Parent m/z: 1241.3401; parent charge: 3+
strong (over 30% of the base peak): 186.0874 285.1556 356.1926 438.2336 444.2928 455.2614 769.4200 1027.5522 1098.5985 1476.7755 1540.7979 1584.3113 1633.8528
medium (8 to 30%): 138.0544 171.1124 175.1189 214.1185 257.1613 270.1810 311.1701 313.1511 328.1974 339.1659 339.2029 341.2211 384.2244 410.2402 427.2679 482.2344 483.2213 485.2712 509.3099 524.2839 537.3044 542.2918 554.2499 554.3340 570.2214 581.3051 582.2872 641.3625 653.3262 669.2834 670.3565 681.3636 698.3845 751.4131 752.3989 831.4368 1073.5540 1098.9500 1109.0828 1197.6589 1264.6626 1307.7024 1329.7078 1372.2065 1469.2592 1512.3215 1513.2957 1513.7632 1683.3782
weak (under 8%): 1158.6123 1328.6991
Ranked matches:
  ANVAVVSGAPLQGQLVARPSSINYMVAPVTGNDVGIR at M+1	0.90
PTMs: none
Formula: C162H270N48O50S
Calculated monoisotopic mass: 3719.9781 Da
Matched intensity: 79%
Protein match: Syntenin-1 (SDCBP, O00560)
Location: 68-104
Neutral mass: 3720.998 Da (M+1 peak)
Stretches of unproven order: A1-N2, P10-Q12, G13-L15, R18-Y24, P28-V29, T30-D33, V34-I36
What each peak is: 175.1189 (y1); 444.2928 (y4); 831.4368 (y8); 1027.5522 (y10); 1098.5985 (y11); 1197.6589 (y12); 1328.6991 (y13); 1073.5540 (y20^2); 1109.0828 (y21^2); 1158.6123 (y22^2); 1307.7024 (y25^2); 1476.7755 (y28^2); 1512.3215 (y29^2); 1633.8528 (y32^2); 186.0874 (b2); 285.1556 (b3); 356.1926 (b4); 455.2614 (b5); 554.3340 (b6); 641.3625 (b7); 698.3845 (b8); 769.4200 (b9); 328.1974 (y3-17); 427.2679 (y4-17); 542.2918 (y5-17); 339.1659 (b4-17); 438.2336 (b5-17); 537.3044 (b6-17); 681.3636 (b8-17); 751.4131 (b9-18); 752.3989 (b9-17); 257.1613 (a3); 171.1124 (int. VA); 214.1185 (int. NV); 270.1810 (int. VAV); 313.1511 (int. SGAP); 339.2029 (int. PLQ); 341.2211 (int. QLV); 384.2244 (int. NVAV); 410.2402 (int. APLQ); 524.2839 (int. PLQGQ); 1329.7078 (y13 M+1)

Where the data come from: The sample was prepared from Homo sapiens. Recorded for this sample: material: cell line; strain: KURAMOCHI. The protein sample was treated with trypsin for digestion. Dissociation method: HCD.